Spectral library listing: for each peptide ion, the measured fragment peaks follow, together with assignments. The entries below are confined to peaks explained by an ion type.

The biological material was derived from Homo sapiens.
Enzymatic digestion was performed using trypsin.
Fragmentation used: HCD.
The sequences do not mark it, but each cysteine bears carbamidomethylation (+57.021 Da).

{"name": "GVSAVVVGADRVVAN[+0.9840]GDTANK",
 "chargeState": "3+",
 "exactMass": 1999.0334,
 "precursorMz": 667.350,
 "ms2": [[129.102, 100.0, "a2"], [226.119, 30.8, "b3-H2O"], [297.155, 24.5, "b4-H2O"], [147.113, 19.0, "y1"], [261.156, 17.9, "y2"], [258.145, 17.2, "internal VSA"], [157.097, 16.4, "b2"], [244.129, 15.4, "b3"], [130.086, 14.8, "y1-NH3"], [315.166, 13.2, "b4"], [433.240, 12.8, "y4"], [744.376, 11.4, "y15^2"], [159.076, 9.9, "internal SA"], [171.149, 9.7, "internal VV-CO"], [143.118, 9.6, "internal AV-CO"], [414.235, 9.4, "b5"], [605.287, 9.4, "y6"], [694.837, 9.1, "y14^2"], [171.113, 9.1, "internal AV"], [793.910, 7.9, "y16^2"], [396.225, 6.5, "b5-H2O"], [101.071, 6.5, "internal GA-CO"], [720.311, 6.2, "y7"], [240.134, 6.2, "internal VSA-H2O"], [357.212, 5.7, "internal VSAV"], [332.191, 5.7, "y3"], [199.143, 5.3, "internal VV"], [386.241, 5.2, "a5"], [228.134, 5.0, "internal VGA"], [129.066, 4.4, "internal GA"]]}
Confidence in the match: 0.99